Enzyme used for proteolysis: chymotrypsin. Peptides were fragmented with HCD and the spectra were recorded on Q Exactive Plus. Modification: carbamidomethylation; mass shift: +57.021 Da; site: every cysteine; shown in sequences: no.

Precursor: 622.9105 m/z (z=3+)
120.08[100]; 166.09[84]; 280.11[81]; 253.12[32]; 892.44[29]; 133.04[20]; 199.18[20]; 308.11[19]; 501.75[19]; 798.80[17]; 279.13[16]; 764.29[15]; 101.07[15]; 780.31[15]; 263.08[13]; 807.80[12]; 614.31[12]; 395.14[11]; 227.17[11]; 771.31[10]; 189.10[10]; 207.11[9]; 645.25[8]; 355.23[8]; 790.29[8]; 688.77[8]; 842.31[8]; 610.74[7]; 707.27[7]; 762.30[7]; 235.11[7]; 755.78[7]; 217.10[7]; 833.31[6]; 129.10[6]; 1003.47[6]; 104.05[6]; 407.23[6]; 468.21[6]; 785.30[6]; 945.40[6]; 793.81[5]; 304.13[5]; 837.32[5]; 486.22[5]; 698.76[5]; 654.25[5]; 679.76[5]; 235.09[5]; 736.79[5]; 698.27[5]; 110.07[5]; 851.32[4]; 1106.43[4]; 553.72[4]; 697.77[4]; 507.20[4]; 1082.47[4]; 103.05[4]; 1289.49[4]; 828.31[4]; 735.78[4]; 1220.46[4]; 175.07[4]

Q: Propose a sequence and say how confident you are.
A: CFSGMSDHRYGDGGSSF
Conf.: 99%

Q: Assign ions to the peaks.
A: 120.08 immonium F, 166.09 y1, 280.11 a2, 253.12 y2, 133.04 a1, 308.11 b2, 798.80 b15-H2O 2+, 764.29 b14 2+, 780.31 y15 2+, 807.80 b15 2+, 395.14 b3, 842.31 b16-H2O 2+, 707.27 b12 2+, 235.11 y2-H2O, 755.78 b14-NH3 2+, 104.05 immonium M, 945.40 y9, 698.76 b12-NH3 2+, 736.79 y14 2+, 698.27 b12-H2O 2+, 110.07 immonium H, 851.32 b16 2+, 1082.47 y10, 735.78 b13 2+, 175.07 int. SS

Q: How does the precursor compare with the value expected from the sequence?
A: Calculated m/z 622.9105 implies an error of 0.0 ppm.

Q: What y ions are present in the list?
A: y1, y2, y9, y10, y14 and y15.

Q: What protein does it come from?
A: Heterogeneous nuclear ribonucleoprotein H2 (HNRNPH2, P55795), residues 267 to 283.